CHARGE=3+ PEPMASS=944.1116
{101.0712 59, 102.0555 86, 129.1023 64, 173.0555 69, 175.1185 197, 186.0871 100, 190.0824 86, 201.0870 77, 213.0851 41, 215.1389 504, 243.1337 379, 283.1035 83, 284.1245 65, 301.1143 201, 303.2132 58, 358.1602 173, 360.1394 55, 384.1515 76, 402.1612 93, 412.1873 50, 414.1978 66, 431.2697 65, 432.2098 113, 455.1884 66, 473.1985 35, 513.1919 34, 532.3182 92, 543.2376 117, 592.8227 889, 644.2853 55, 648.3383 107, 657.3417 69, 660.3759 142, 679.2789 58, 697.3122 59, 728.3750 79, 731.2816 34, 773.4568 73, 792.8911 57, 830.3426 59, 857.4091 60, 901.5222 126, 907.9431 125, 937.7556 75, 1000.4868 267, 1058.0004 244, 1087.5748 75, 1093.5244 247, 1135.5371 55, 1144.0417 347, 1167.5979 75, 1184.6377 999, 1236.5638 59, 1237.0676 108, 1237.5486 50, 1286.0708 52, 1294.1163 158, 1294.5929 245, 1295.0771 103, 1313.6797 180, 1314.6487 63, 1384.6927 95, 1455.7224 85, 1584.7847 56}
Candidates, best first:
  LEDGQTADGQTEEAAEPGEQLQTQKR at M+1 - high, 90%
Formula: C114H185N35O49; Theoretical neutral mass: 2828.3060 Da; Bonds covered: 21 of 25; Protein: tRNA-dihydrouridine(47) synthase [NAD(P)(+)]-like (DUS3L, Q96G46); Organism: Homo sapiens; Residues the ladder does not order: L1-E2, G4-Q5, G9-Q10, G18-E19
Annotation:
{101.0712 59 "imm Q", 102.0555 86 "imm E", 129.1023 64 "n/a", 173.0555 69 "internal-DG", 175.1185 197 "y1", 186.0871 100 "internal-GQ", 190.0824 86 "n/a", 201.0870 77 "internal-EA", 213.0851 41 "n/a", 215.1389 504 "a2", 243.1337 379 "b2", 283.1035 83 "n/a", 284.1245 65 "internal-EPG", 301.1143 201 "internal-DGQ", 303.2132 58 "y2", 358.1602 173 "b3", 360.1394 55 "internal-TEE", 384.1515 76 "n/a", 402.1612 93 "internal-DGQT", 412.1873 50 "n/a", 414.1978 66 "n/a", 431.2697 65 "y3", 432.2098 113 "n/a", 455.1884 66 "n/a", 473.1985 35 "n/a", 513.1919 34 "n/a", 532.3182 92 "y4", 543.2376 117 "b5", 592.8227 889 "y10++", 644.2853 55 "b6", 648.3383 107 "y11-H2O++", 657.3417 69 "y11++", 660.3759 142 "y5", 679.2789 58 "n/a", 697.3122 59 "b7-H2O", 728.3750 79 "y13++", 731.2816 34 "n/a", 773.4568 73 "y6", 792.8911 57 "y14++", 830.3426 59 "b8", 857.4091 60 "y15++", 901.5222 126 "y7", 907.9431 125 "y16++", 937.7556 75 "parent-H2O+++", 1000.4868 267 "y18++", 1058.0004 244 "y19++", 1087.5748 75 "y9", 1093.5244 247 "y20++", 1135.5371 55 "y21-NH3++", 1144.0417 347 "y21++", 1167.5979 75 "y10-NH3", 1184.6377 999 "y10", 1236.5638 59 "y23++", 1237.0676 108 "y23++ 13C", 1237.5486 50 "n/a", 1286.0708 52 "n/a", 1294.1163 158 "y24++", 1294.5929 245 "n/a", 1295.0771 103 "n/a", 1313.6797 180 "y11", 1314.6487 63 "n/a", 1384.6927 95 "y12", 1455.7224 85 "n/a", 1584.7847 56 "y14"}

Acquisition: The sample is from Homo sapiens. Sample details: strain: primary erythroid progenitor (CFU-E) cells; material: whole cell lysate; clinical group: healthy donor; treatment: unstimulated, growth factor deprived; method: label-free LC-MS/MS, Q Exactive. Protein cleavage by trypsin. Acquired with HCD fragmentation.